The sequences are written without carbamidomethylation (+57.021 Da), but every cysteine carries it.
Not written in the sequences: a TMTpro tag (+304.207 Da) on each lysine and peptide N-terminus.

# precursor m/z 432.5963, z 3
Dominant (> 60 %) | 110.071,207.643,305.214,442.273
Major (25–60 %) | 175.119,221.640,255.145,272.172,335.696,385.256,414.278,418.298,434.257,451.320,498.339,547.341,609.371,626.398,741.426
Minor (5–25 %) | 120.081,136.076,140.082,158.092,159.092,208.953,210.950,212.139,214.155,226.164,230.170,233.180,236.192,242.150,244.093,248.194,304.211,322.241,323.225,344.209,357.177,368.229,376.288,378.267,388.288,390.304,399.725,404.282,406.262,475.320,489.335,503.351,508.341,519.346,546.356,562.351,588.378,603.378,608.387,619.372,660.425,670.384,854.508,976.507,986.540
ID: HLDQIIPR [0.99]
Monoisotopic mass: 1294.7682 Da
Mass error: -0.9 ppm
Explained intensity: 54%
Bonds covered: 7 of 7
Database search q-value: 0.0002
From protein: Stalled ribosome sensor GCN1 (Gcn1, E9PVA8)
Protein positions: 705-712
Taxon: Mus musculus
Residues the ladder does not order: none
Peak labels: 110.071: immonium H, 158.092: y1-NH3, 175.119: y1, 214.155: int QI-CO, 221.640: b1²⁺, 242.150: int QI, 244.093: int DQ, 255.145: y2-NH3, 272.172: y2, 305.214: intact tag, 335.696: b3²⁺, 357.177: int LDQ, 368.229: y3-NH3, 385.256: y3, 399.725: b4²⁺, 414.278: a1, 442.273: b1, 498.339: y4, 609.371: y5-NH3, 626.398: y5, 670.384: b3, 741.426: y6, 854.508: y7

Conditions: Source organism: Mus musculus. The sample: material: liver; mixed channels: liver from 8 mouse strains (129S1/SvImJ, A/J, C57BL/6J, CAST/EiJ, NOD/ShiLtJ, NZO/HlLtJ, PWK/PhJ, WSB/EiJ). The protease used was trypsin. The instrument in this experiment was Orbitrap Eclipse; ions were fragmented by HCD.